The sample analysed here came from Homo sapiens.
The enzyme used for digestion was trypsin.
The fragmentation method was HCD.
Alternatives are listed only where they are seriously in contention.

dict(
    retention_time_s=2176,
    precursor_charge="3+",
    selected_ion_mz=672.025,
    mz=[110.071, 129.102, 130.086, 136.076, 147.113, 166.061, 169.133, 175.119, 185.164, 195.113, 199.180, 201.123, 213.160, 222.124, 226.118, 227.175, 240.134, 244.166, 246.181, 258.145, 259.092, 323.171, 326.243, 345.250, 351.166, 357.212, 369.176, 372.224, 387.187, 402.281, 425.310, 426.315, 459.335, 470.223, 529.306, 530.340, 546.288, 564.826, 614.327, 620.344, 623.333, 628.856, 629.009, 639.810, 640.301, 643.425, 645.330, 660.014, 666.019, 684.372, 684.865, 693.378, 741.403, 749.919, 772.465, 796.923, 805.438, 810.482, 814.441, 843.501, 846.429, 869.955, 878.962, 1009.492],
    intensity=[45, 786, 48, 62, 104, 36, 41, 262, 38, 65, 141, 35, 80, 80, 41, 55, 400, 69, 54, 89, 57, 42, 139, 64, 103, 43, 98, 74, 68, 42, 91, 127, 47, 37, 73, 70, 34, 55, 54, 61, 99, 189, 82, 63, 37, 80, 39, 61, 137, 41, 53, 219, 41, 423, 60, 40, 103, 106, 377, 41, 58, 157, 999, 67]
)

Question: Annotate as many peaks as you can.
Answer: 175.119: y1 +R, 402.281: y3 +KV, 530.340: y4 +Q, 643.425: y5 +L, 772.465: y6 +E, 843.501: y7 +A, 564.826: y9^2+ +RE, 628.856: y10^2+ +Q, 693.378: y11^2+ +E, 749.919: y12^2+ +L, 814.441: y13^2+ +E, 878.962: y14^2+ +E, 629.009: y15^3+ +K, 258.145: b2 +EK, 387.187: b3 +E, 620.344: y10-NH3^2+, 684.372: y11-H2O^2+, 684.865: y11-NH3^2+, 741.403: y12-NH3^2+, 805.438: y13-H2O^2+, 869.955: y14-H2O^2+, 240.134: b2-H2O, 369.176: b3-H2O, 666.019: precursor-H2O^3+, 259.092: internal EE

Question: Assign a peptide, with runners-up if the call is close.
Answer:
- EKEELEQREAELQKVR (almost certain, 99%)